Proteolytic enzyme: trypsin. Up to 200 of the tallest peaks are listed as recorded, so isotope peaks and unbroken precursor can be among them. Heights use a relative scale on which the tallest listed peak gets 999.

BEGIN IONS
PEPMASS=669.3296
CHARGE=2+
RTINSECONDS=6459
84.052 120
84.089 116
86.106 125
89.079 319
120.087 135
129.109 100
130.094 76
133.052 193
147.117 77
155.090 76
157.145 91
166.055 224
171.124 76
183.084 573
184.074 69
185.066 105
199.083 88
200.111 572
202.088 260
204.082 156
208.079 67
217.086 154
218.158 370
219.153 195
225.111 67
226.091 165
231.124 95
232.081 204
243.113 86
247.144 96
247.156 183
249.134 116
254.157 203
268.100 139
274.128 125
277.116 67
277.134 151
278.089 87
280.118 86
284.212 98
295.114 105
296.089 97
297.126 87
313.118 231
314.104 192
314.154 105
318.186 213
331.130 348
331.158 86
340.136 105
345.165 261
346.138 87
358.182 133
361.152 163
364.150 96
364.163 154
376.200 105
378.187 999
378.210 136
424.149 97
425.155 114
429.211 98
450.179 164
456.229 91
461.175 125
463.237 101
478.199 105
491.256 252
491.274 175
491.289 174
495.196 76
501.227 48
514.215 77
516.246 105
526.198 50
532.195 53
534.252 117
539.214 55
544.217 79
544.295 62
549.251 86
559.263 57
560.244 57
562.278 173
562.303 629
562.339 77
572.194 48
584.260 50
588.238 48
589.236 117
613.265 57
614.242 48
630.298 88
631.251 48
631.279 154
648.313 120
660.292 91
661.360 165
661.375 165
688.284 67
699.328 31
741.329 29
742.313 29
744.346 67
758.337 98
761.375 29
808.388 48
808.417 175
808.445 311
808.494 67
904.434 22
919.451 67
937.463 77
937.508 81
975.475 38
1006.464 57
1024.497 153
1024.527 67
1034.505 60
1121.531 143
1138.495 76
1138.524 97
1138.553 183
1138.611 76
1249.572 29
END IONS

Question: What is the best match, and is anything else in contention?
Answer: AQNSEFVALC[Carbamidomethyl]AK 99%

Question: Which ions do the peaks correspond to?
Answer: y3 +C[Carbamidomethyl]AK (378.187); y4 +L (491.256); y5 +A (562.303); y6 +V (661.375); y7 +F (808.445); y8 +E (937.463); y9 +S (1024.527); y10 +N (1138.553); y3-NH3 (361.152); y10-NH3 (1121.531); y11-NH3 (1249.572); b3-NH3 (297.126); b7-H2O (758.337)

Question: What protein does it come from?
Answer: Ribosome-binding ATPase YchF (ychF, A0A1Q9J8R5, Helicobacter pylori), residues 231 to 242 (not unique: other genes encoding it, 1).